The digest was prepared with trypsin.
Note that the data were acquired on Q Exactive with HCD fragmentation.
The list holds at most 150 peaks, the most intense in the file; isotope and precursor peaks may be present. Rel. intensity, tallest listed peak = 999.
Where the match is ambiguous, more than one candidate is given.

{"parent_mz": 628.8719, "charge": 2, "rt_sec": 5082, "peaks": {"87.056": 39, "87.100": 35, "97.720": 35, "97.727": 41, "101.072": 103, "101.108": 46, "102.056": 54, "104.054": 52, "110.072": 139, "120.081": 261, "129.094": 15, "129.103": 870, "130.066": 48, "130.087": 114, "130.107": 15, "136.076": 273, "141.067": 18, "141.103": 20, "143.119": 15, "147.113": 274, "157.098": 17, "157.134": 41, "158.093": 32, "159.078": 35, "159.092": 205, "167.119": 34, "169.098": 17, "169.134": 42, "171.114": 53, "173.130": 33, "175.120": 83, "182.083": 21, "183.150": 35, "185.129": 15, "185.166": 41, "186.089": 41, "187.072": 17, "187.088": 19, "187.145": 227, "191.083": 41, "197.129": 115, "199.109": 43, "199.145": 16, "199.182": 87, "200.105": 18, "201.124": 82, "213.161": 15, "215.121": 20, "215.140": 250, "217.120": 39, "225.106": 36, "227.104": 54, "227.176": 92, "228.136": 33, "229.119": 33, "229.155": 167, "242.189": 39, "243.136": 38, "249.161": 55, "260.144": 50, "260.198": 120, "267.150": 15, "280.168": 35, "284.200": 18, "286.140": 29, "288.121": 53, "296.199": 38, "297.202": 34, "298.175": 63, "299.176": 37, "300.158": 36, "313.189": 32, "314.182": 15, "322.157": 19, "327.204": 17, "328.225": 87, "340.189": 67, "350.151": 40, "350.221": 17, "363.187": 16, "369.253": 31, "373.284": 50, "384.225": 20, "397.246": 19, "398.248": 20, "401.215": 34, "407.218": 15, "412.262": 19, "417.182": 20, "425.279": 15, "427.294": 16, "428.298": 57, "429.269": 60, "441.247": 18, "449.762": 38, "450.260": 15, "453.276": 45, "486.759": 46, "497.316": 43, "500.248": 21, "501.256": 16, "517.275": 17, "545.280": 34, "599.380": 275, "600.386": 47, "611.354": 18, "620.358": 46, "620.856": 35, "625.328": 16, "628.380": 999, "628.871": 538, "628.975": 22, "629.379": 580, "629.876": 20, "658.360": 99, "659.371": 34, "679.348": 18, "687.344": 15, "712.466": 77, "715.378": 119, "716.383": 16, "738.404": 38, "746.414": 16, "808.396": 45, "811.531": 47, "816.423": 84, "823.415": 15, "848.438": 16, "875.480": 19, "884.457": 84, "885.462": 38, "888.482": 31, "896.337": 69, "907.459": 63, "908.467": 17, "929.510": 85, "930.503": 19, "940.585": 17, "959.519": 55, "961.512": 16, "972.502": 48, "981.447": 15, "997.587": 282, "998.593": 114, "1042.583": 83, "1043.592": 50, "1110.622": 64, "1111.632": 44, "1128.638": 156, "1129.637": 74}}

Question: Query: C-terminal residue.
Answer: Residue: lysine (K).

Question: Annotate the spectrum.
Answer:
- y_1 +K, 147.113
- y_2 +L, 260.198
- y_3 +L, 373.284
- y_5 +PE, 599.380
- y_6 +I, 712.466
- y_7 +V, 811.531
- y_8 +E, 940.585
- y_9 +G, 997.587
- y_10 +M, 1128.638
- b_2 +KM, 260.144
- b_5 +GEV, 545.280
- b_6 +I, 658.360
- b_8 +PE, 884.457
- b_10 +LL, 1110.622
- y_1-H2O, 129.103
- y_1-NH3, 130.087
- y_2-H2O, 242.189
- a_1, 101.108
- prec-NH3^2+, 620.358
- prec^2+, 628.871
- int(GEV), 286.140
- int(IPE), 340.189
- int(MGEV), 417.182
- Imm-E, 102.056
- Imm-M, 104.054
- y_1-H2O M+1, 130.107
- y_5 M+1, 600.386
- prec-NH3^2+ M+1, 620.856
- b_8 M+1, 885.462
- y_9 M+1, 998.593
- b_10 M+1, 1111.632
- y_10 M+1, 1129.637

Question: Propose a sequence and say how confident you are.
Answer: KMGEVIPELLK [firm, 99%]

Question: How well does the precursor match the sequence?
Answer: +6.6 ppm, based on a calculated m/z of 628.8678.